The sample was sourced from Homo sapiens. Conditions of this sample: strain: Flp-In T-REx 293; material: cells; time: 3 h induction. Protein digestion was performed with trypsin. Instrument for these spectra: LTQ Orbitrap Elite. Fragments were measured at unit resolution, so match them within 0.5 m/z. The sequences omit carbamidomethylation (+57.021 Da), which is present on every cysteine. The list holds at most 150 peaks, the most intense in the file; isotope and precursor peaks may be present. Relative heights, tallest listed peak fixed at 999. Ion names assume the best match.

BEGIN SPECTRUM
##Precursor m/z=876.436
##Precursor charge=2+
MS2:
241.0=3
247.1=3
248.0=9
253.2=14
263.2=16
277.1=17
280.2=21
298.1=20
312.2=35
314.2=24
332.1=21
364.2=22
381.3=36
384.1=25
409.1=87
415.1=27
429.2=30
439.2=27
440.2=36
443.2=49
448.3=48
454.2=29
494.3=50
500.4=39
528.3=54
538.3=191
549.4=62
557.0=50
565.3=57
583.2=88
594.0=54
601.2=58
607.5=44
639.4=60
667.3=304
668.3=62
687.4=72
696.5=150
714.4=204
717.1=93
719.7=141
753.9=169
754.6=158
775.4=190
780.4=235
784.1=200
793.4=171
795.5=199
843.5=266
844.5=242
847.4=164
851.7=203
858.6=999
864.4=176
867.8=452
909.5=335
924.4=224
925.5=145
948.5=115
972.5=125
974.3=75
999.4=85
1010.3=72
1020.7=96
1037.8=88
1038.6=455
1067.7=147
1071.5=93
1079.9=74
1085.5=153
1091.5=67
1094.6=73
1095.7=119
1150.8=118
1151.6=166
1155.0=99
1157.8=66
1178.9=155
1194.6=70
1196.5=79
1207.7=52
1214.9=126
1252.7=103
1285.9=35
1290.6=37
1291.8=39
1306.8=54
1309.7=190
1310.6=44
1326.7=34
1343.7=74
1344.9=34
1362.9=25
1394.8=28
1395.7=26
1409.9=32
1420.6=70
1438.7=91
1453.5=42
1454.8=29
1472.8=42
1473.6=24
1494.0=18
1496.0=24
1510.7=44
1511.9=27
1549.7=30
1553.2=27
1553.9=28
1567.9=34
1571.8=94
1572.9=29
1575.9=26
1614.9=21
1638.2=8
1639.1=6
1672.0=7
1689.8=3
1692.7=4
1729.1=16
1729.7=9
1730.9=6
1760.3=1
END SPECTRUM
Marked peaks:
- 1038.6: y8+
- 867.8: precursor-H2O++
- 909.5: y7+
- 667.3: y5+
- 843.5: b8+
- 780.4: y6+
- 714.4: b7+
- 538.3: y4+
- 775.4: y13-H2O++
- 1309.7: y11+
- 1151.6: y9+
- 1085.5: b10+
- 696.5: b7-H2O+
- 972.5: b9+
- 1252.7: y10+
- 1571.8: b14+
- 1438.7: y12+
- 583.2: b6-H2O+
- 409.1: y3+
- 1196.5: b11-H2O+
- 1343.7: b12+
- 1420.6: y12-H2O+
- 668.3: y5+ 13C
- 601.2: b6+
- 443.2: b4+
- 1310.6: y11+ 13C
- 1472.8: b13+
- 500.4: b5+
- 1344.9: b12+ 13C
- 1549.7: y13-H2O+
- 1572.9: b14+ 13C
- 1553.9: b14-H2O+
- 415.1: a4+
- 1473.6: b13+ 13C
- 314.2: b3+
- 280.2: y2+
Call: AIEEGTLEEIEEEVR(+6.02)
Confidence in the match: confident, 99%
Not ruled out: none close
Modified residues: a heavy SILAC label on R15
Calculated mass: 1750.8568 Da
Matched intensity: 41%
Bonds covered: 12 of 14
Protein match: SWI/SNF-related matrix-associated actin-dependent regulator of chromatin subfamily A member 4 (SMARCA4, P51532)
Protein positions: 1391-1405
Protein's organism: Homo sapiens